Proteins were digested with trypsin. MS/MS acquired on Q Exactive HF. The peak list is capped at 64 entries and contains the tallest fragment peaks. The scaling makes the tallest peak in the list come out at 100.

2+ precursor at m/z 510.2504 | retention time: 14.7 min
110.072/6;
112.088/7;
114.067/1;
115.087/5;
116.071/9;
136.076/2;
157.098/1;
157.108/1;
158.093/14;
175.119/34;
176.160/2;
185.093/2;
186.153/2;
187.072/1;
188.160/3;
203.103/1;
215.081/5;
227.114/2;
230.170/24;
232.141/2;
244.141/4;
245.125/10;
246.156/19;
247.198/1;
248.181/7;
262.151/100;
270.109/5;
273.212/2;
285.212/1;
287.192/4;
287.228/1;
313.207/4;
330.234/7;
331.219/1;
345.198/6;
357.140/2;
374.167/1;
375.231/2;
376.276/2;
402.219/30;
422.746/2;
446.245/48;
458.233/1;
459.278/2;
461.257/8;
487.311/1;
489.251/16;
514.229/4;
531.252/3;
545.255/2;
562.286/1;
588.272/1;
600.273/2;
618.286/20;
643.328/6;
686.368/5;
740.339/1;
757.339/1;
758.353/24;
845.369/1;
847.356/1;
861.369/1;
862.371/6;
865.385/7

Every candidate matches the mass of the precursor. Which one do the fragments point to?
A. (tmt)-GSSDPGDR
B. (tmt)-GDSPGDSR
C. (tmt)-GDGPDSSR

B
Matched b and y ions per candidate: 4 for A, 9 for B and 7 for C.

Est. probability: 90%
Fragment ions: 262.15 is y2; 175.12 is y1; 402.22 is b2; 758.35 is b6; 230.17 is cleaved tag; 618.29 is y6; 489.25 is b3; 158.09 is y1-NH3; 245.13 is y2-NH3; 461.26 is a3; 112.09 is imm R-NH3; 643.33 is b5; 270.11 is int. PGD; 287.19 is b1; 244.14 is y2-H2O; 514.23 is y5-NH3; 531.25 is y5; 357.14 is int. DSPG; 600.27 is y6-H2O; 185.09 is int. SP; 157.11 is y1-H2O; 740.34 is b6-H2O; 157.10 is int. SP-CO